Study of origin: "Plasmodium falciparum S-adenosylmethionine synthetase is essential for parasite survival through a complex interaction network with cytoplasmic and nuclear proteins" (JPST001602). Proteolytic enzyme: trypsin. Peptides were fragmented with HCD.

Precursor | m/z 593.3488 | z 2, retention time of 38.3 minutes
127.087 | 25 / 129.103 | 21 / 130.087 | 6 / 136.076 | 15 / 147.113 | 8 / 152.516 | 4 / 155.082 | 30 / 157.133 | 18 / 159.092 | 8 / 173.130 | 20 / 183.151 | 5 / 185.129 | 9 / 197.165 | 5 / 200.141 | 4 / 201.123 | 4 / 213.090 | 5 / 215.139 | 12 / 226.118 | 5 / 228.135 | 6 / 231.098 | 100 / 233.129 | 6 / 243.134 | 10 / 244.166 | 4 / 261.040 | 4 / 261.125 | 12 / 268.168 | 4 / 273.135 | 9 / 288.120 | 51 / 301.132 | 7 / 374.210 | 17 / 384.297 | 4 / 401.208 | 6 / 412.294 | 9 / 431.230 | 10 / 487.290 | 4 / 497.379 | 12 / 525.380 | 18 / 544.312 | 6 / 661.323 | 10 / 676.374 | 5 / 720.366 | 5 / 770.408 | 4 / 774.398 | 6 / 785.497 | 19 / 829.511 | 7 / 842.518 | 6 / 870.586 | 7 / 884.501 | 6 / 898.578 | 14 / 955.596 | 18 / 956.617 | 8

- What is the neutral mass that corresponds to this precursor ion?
  With 1.00728 as the proton mass, (m/z − 1.00728) × 2 = 1184.683 Da.

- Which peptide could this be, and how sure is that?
  KLGILPYLGPD
P(correct): 0.99

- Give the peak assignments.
  127.087 = internal GP-CO | 136.076 = imm. Y | 155.082 = internal GP | 213.090 = y2-H2O | 231.098 = y2 | 233.129 = internal PY-CO | 261.125 = internal PY | 268.168 = internal LGP | 288.120 = y3 | 374.210 = internal LPY | 384.297 = a4 | 401.208 = y4 | 412.294 = b4 | 431.230 = internal PYLG | 497.379 = a5 | 525.380 = b5 | 661.323 = y6 | 774.398 = y7 | 785.497 = b7 | 870.586 = a8 | 898.578 = b8 | 955.596 = b9

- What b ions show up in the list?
  b4, b5, b7, b8 and b9.

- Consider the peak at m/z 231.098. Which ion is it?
  m/z 231.098 is assigned as y2, that is, the last 2 residues (PD), charge 1+.

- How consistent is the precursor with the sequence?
  We calculate m/z 593.3475, so the error is +2.1 ppm.